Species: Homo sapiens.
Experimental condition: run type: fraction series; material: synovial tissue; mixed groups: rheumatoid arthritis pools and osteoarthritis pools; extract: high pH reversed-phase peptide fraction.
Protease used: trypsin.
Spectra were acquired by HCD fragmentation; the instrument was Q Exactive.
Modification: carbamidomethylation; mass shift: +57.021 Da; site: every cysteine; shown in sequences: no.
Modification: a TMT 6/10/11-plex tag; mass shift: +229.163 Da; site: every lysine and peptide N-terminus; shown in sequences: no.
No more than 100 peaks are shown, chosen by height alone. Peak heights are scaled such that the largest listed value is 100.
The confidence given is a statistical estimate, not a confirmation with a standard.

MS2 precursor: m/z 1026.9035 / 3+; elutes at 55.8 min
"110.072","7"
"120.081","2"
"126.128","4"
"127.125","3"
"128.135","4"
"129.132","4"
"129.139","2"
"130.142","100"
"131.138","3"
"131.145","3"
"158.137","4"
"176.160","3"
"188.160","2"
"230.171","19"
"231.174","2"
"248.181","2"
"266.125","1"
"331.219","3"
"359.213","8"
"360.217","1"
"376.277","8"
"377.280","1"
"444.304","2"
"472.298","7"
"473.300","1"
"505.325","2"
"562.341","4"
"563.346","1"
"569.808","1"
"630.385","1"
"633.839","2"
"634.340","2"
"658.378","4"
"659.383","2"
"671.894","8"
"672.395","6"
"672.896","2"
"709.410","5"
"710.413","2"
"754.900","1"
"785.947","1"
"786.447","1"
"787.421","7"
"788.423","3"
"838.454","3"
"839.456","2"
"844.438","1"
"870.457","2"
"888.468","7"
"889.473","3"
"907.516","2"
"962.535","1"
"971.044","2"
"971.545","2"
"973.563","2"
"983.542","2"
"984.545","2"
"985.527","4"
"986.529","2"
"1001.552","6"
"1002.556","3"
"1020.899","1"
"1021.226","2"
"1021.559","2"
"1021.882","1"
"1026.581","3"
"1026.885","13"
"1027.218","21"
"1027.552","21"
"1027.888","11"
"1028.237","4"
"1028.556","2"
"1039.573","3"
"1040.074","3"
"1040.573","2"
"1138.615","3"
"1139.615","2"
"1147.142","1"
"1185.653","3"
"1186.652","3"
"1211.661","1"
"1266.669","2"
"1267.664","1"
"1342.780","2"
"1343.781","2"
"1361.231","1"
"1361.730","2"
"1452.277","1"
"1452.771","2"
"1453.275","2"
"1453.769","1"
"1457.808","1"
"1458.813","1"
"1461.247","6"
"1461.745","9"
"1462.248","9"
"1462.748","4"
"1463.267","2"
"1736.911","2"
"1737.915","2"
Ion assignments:
y1 376.277
y2 505.325
y3 562.341
y4 709.410
y5 838.454
y6 985.527
y7 1342.780
y7++ 671.894
y8 1457.808
y9++ 785.947
y12++ 971.044
y13++ 1039.573
b1 359.213
b2 472.298
b3 658.378
b4 787.421
b5 888.468
b6 1001.552
b7 1138.615
b7++ 569.808
b8 1266.669
b8++ 633.839
b10++ 754.900
b12 1736.911
b15++ 1185.653
y12-NH3++ 962.535
b5-H2O 870.457
b6-H2O 983.542
a1 331.219
a2 444.304
a3 630.385
a6 973.563
parent-H2O+++ 1020.899
internal HQ 266.125
imm(H) 110.072
imm(F) 120.081
whole tag 230.171
reporter ion 126.128
reporter ion 127.125
reporter ion 128.135
reporter ion 129.132
reporter ion 129.139
reporter ion 130.142
reporter ion 131.138
reporter ion 131.145
whole tag M+1 231.174
b1 M+1 360.217
y1 M+1 377.280
b2 M+1 473.300
y3 M+1 563.346
b8++ M+1 634.340
b3 M+1 659.383
y7++ M+1 672.395
y7++ M+2 672.896
y4 M+1 710.413
y9++ M+1 786.447
b4 M+1 788.423
y5 M+1 839.456
b5 M+1 889.473
y12++ M+1 971.545
b6-H2O M+1 984.545
y6 M+1 986.529
b6 M+1 1002.556
parent-H2O+++ M+1 1021.226
parent-H2O+++ M+2 1021.559
y13++ M+1 1040.074
y13++ M+2 1040.573
b7 M+1 1139.615
b8 M+1 1267.664
y7 M+1 1343.781
y8 M+1 1458.813
b12 M+1 1737.915
Ranking:
- ELWETLHQLEIDKFEFGEK: 99%
Mods: only the fixed ones
Chemical formula: C135[13C]12H223N28[15N]3O40
Monoisotopic mass: 3077.6682 Da
Mass error: +6.6 ppm
Cleavages seen: 17 of 18
Source protein: Troponin T, fast skeletal muscle (TNNT3, P45378)
Location: 213-231
Precursor neutral mass: 3077.689 Da